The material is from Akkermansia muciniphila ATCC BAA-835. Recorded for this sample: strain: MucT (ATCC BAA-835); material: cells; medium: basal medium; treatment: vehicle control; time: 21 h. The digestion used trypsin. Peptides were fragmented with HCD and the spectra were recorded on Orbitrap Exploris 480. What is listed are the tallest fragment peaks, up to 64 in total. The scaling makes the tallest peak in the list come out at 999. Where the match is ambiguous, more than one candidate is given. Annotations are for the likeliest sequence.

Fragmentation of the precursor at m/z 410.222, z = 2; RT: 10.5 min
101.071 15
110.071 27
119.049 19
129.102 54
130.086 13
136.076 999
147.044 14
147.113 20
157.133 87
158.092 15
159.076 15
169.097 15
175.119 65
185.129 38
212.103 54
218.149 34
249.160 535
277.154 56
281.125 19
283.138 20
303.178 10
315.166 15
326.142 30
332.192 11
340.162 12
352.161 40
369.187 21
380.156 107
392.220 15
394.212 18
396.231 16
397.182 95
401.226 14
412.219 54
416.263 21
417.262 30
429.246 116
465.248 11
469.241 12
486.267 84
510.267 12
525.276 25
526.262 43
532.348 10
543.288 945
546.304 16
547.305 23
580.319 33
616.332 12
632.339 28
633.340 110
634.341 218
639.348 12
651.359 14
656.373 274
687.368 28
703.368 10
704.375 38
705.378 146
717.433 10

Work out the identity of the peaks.
- y1-H2O, 129.10
- y1-NH3, 130.09
- Y immonium, 136.08
- y1, 147.11
- int(PN), 212.10
- y2, 218.15
- a2, 249.16
- b2, 277.15
- int(PNA), 283.14
- y3-NH3, 315.17
- y3, 332.19
- int(GPNA), 340.16
- y4-NH3, 412.22
- y4, 429.25
- y5-NH3, 469.24
- y5, 486.27
- y6-NH3, 526.26
- y6, 543.29
- y7-NH3, 639.35
- y7, 656.37

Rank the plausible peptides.
* YLGGPNAK (prob. 99%)